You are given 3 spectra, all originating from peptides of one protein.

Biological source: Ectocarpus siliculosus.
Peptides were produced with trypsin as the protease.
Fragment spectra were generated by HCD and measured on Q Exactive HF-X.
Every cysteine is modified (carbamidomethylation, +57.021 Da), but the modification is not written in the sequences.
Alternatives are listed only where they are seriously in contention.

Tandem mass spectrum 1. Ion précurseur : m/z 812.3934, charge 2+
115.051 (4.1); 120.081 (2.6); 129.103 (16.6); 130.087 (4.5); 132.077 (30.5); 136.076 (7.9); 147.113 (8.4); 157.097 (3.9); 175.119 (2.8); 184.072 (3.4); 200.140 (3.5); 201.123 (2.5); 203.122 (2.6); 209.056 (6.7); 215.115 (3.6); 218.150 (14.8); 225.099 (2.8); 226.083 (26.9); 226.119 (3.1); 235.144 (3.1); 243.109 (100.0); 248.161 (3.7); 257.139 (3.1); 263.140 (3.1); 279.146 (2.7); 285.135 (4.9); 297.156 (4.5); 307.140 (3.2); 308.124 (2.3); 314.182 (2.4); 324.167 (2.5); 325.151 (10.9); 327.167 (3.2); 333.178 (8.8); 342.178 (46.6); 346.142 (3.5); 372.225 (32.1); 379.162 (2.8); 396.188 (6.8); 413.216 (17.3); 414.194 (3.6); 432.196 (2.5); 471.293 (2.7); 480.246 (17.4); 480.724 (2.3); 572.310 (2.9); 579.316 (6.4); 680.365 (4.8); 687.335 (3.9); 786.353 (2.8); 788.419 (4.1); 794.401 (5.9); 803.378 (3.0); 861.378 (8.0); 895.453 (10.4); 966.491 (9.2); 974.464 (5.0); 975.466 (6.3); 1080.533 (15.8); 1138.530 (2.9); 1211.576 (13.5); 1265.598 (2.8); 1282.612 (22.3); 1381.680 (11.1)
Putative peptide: NQVAMNATNTVFDAK
How sure: 99%
Matched peaks:
115.051 (4.1) unassigned; 120.081 (2.6) immonium F; 129.103 (16.6) y1-H2O; 130.087 (4.5) y1-NH3; 132.077 (30.5) unassigned; 136.076 (7.9) unassigned; 147.113 (8.4) y1; 157.097 (3.9) unassigned; 175.119 (2.8) unassigned; 184.072 (3.4) unassigned; 200.140 (3.5) y2-H2O; 201.123 (2.5) y2-NH3; 203.122 (2.6) unassigned; 209.056 (6.7) unassigned; 215.115 (3.6) a2; 218.150 (14.8) y2; 225.099 (2.8) b2-H2O; 226.083 (26.9) b2-NH3; 226.119 (3.1) unassigned; 235.144 (3.1) unassigned; 243.109 (100.0) b2; 248.161 (3.7) unassigned; 257.139 (3.1) unassigned; 263.140 (3.1) unassigned; 279.146 (2.7) unassigned; 285.135 (4.9) unassigned; 297.156 (4.5) unassigned; 307.140 (3.2) unassigned; 308.124 (2.3) unassigned; 314.182 (2.4) a3; 324.167 (2.5) b3-H2O; 325.151 (10.9) b3-NH3; 327.167 (3.2) unassigned; 333.178 (8.8) y3; 342.178 (46.6) b3; 346.142 (3.5) unassigned; 372.225 (32.1) unassigned; 379.162 (2.8) unassigned; 396.188 (6.8) b4-NH3; 413.216 (17.3) b4; 414.194 (3.6) unassigned; 432.196 (2.5) unassigned; 471.293 (2.7) unassigned; 480.246 (17.4) y4; 480.724 (2.3) unassigned; 572.310 (2.9) unassigned; 579.316 (6.4) y5; 680.365 (4.8) y6; 687.335 (3.9) unassigned; 786.353 (2.8) unassigned; 788.419 (4.1) unassigned; 794.401 (5.9) y7; 803.378 (3.0) unassigned; 861.378 (8.0) unassigned; 895.453 (10.4) y8; 966.491 (9.2) y9; 974.464 (5.0) unassigned; 975.466 (6.3) unassigned; 1080.533 (15.8) y10; 1138.530 (2.9) unassigned; 1211.576 (13.5) y11; 1265.598 (2.8) unassigned; 1282.612 (22.3) y12; 1381.680 (11.1) y13

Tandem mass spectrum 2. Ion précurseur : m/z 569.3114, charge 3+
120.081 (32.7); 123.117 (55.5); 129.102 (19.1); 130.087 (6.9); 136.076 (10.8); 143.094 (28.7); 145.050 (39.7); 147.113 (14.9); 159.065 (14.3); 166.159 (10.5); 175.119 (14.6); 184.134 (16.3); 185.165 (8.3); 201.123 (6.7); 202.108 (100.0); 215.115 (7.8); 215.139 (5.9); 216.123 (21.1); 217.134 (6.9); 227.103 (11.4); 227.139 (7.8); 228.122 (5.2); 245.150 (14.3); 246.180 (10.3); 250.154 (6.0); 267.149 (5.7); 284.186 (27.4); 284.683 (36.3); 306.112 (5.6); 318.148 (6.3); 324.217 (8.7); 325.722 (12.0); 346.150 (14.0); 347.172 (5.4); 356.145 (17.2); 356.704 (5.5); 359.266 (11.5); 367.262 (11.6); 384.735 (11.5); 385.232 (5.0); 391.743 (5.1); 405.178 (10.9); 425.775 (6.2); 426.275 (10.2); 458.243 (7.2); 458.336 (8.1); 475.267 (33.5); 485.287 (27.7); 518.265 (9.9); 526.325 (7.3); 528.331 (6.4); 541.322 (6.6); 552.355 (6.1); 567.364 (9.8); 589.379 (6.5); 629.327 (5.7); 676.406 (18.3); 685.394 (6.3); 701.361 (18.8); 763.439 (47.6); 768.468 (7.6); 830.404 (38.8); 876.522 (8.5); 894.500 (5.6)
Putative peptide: KQFAPEEISSMVLVK
How sure: 99%
Matched peaks:
120.081 (32.7) b2-H2O^2+; 123.117 (55.5) unassigned; 129.102 (19.1) y1-H2O; 130.087 (6.9) y1-NH3; 136.076 (10.8) unassigned; 143.094 (28.7) unassigned; 145.050 (39.7) unassigned; 147.113 (14.9) y1; 159.065 (14.3) unassigned; 166.159 (10.5) unassigned; 175.119 (14.6) unassigned; 184.134 (16.3) unassigned; 185.165 (8.3) unassigned; 201.123 (6.7) unassigned; 202.108 (100.0) unassigned; 215.115 (7.8) unassigned; 215.139 (5.9) unassigned; 216.123 (21.1) unassigned; 217.134 (6.9) unassigned; 227.103 (11.4) unassigned; 227.139 (7.8) unassigned; 228.122 (5.2) unassigned; 245.150 (14.3) unassigned; 246.180 (10.3) y2; 250.154 (6.0) unassigned; 267.149 (5.7) unassigned; 284.186 (27.4) unassigned; 284.683 (36.3) unassigned; 306.112 (5.6) int. SSM; 318.148 (6.3) int. SMV; 324.217 (8.7) unassigned; 325.722 (12.0) unassigned; 346.150 (14.0) unassigned; 347.172 (5.4) int. QFA; 356.145 (17.2) int. PEE; 356.704 (5.5) unassigned; 359.266 (11.5) y3; 367.262 (11.6) unassigned; 384.735 (11.5) unassigned; 385.232 (5.0) unassigned; 391.743 (5.1) unassigned; 405.178 (10.9) int. SSMV; 425.775 (6.2) unassigned; 426.275 (10.2) unassigned; 458.243 (7.2) b4-NH3; 458.336 (8.1) y4; 475.267 (33.5) b4; 485.287 (27.7) unassigned; 518.265 (9.9) unassigned; 526.325 (7.3) unassigned; 528.331 (6.4) unassigned; 541.322 (6.6) unassigned; 552.355 (6.1) unassigned; 567.364 (9.8) unassigned; 589.379 (6.5) y5; 629.327 (5.7) unassigned; 676.406 (18.3) y6; 685.394 (6.3) unassigned; 701.361 (18.8) b6; 763.439 (47.6) y7; 768.468 (7.6) unassigned; 830.404 (38.8) b7; 876.522 (8.5) y8; 894.500 (5.6) unassigned

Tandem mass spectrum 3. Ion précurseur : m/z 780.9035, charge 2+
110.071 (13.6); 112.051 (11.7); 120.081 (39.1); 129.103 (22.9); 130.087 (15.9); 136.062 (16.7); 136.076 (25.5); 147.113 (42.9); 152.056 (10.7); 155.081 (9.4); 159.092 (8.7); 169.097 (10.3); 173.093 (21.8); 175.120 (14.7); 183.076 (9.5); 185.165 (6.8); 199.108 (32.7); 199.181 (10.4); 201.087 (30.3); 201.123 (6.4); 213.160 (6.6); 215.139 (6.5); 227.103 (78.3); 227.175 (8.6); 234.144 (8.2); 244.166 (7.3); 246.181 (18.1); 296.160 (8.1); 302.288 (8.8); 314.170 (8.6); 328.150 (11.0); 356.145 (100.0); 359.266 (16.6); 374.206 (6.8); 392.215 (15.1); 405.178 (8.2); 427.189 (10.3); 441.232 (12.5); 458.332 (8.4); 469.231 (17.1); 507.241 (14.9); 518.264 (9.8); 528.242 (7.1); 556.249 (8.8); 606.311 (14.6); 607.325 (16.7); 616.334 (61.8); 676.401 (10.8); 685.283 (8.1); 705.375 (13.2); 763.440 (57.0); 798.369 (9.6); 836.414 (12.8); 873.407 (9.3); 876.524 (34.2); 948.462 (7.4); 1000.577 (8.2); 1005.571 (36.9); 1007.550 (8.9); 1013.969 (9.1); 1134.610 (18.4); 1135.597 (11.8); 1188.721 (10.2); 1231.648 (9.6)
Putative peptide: (-17.03)-QFAPEEISSMVLVK
How sure: 99%
Matched peaks:
110.071 (13.6) unassigned; 112.051 (11.7) unassigned; 120.081 (39.1) immonium F; 129.103 (22.9) y1-H2O; 130.087 (15.9) y1-NH3; 136.062 (16.7) unassigned; 136.076 (25.5) unassigned; 147.113 (42.9) y1; 152.056 (10.7) unassigned; 155.081 (9.4) unassigned; 159.092 (8.7) unassigned; 169.097 (10.3) unassigned; 173.093 (21.8) unassigned; 175.120 (14.7) unassigned; 183.076 (9.5) unassigned; 185.165 (6.8) unassigned; 199.108 (32.7) unassigned; 199.181 (10.4) unassigned; 201.087 (30.3) unassigned; 201.123 (6.4) unassigned; 213.160 (6.6) unassigned; 215.139 (6.5) unassigned; 227.103 (78.3) unassigned; 227.175 (8.6) unassigned; 234.144 (8.2) unassigned; 244.166 (7.3) unassigned; 246.181 (18.1) y2; 296.160 (8.1) unassigned; 302.288 (8.8) unassigned; 314.170 (8.6) unassigned; 328.150 (11.0) unassigned; 356.145 (100.0) int. PEE; 359.266 (16.6) y3; 374.206 (6.8) unassigned; 392.215 (15.1) unassigned; 405.178 (8.2) int. SSMV; 427.189 (10.3) unassigned; 441.232 (12.5) unassigned; 458.332 (8.4) y4; 469.231 (17.1) int. PEEI; 507.241 (14.9) unassigned; 518.264 (9.8) unassigned; 528.242 (7.1) unassigned; 556.249 (8.8) unassigned; 606.311 (14.6) unassigned; 607.325 (16.7) y11-H2O^2+; 616.334 (61.8) y11^2+; 676.401 (10.8) y6; 685.283 (8.1) b6; 705.375 (13.2) unassigned; 763.440 (57.0) y7; 798.369 (9.6) b7; 836.414 (12.8) unassigned; 873.407 (9.3) unassigned; 876.524 (34.2) y8; 948.462 (7.4) unassigned; 1000.577 (8.2) unassigned; 1005.571 (36.9) y9; 1007.550 (8.9) unassigned; 1013.969 (9.1) unassigned; 1134.610 (18.4) y10; 1135.597 (11.8) unassigned; 1188.721 (10.2) unassigned; 1231.648 (9.6) y11
Probable co-eluting peptide: EALMTTVHAM(+15.99)TATQMVVDGTSK, charge 3, m/z 780.04; its peaks: b2 201.087, y2 234.144, b3 314.170, y4 392.215, y5 507.241, y6 606.311, y7 705.375, y8 836.414

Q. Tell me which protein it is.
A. Molecular chaperones HSP70/HSC70, HSP70 superfamily (HSP, D8LI58).

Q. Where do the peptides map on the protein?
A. NQVAMNATNTVFDAK (107-121), KQFAPEEISSMVLVK (163-177), QFAPEEISSMVLVK (164-177).

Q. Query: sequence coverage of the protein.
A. Sequence coverage is 4% (30 of 711 residues).